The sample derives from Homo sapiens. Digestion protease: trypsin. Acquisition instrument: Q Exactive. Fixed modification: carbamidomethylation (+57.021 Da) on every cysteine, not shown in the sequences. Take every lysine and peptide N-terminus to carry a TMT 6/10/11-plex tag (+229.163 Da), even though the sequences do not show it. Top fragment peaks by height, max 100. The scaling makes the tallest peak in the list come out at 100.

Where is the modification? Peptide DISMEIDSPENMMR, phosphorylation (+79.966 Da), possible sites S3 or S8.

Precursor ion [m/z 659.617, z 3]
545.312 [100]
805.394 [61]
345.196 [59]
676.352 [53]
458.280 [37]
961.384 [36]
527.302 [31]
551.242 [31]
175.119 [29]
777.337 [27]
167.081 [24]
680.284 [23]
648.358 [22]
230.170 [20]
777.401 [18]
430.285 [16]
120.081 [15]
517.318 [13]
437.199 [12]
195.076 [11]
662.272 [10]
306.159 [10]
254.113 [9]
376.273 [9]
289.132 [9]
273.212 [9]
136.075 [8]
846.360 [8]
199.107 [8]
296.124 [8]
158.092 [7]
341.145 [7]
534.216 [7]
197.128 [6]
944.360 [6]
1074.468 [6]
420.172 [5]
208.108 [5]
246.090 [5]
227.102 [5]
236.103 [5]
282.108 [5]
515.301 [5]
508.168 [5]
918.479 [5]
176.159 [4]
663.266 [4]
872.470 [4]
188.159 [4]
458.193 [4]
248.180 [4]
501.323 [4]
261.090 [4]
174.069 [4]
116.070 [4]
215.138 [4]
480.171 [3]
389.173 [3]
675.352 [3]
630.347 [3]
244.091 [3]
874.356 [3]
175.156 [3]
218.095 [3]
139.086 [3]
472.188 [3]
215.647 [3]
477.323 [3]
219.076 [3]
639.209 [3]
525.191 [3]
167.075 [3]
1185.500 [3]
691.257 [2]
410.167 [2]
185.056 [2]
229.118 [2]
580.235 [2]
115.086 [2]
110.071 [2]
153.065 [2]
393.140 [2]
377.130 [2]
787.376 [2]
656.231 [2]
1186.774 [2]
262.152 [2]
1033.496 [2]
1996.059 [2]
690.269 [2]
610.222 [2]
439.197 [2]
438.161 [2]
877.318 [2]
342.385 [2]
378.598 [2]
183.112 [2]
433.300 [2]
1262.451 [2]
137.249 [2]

The residue carrying it is S8: DISMEIDS(+79.97)PENMMR. On the basis of b3 at 545.312, b4 at 676.352 and b5 at 805.394, the site that fits is S8, not S3.

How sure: 0.99
Ions assigned: 175.119 = y1; 306.159 = y2; 437.199 = y3; 551.242 = y4; 680.284 = y5; 777.337 = y6; 389.173 = y6^2+; 345.196 = b1; 458.280 = b2; 545.312 = b3; 676.352 = b4; 805.394 = b5; 918.479 = b6; 1033.496 = b7; 158.092 = y1-NH3; 289.132 = y2-NH3; 420.172 = y3-NH3; 534.216 = y4-NH3; 662.272 = y5-H2O; 846.360 = y7-H3PO4; 961.384 = y8-H3PO4; 1074.468 = y9-H3PO4; 527.302 = b3-H2O; 430.285 = a2; 517.318 = a3; 648.358 = a4; 777.401 = a5; 199.107 = PE-CO internal; 218.095 = NM-CO internal; 227.102 = PE internal; 229.118 = ID internal; 244.091 = EN internal; 246.090 = NM internal; 261.090 = ME internal; 341.145 = PEN internal; 377.130 = NMM internal; 472.188 = PENM internal; 230.170 = whole tag